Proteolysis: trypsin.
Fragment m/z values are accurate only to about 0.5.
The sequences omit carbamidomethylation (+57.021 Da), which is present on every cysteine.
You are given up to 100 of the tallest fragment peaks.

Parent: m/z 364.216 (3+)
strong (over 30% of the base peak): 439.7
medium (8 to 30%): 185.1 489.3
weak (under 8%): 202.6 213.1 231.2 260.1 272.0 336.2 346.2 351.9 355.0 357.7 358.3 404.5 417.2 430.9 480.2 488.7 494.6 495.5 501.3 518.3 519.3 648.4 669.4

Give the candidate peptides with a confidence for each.
IVTEEDLK[Label:13C(6)15N(2)]K[Label:13C(6)15N(2)] - 0.99

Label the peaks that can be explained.
439.7 is y7++, 489.3 is y8++, 185.1 is a2, 480.2 is y8-H2O++, 213.1 is b2, 202.6 is y3++, 430.9 is y7-H2O++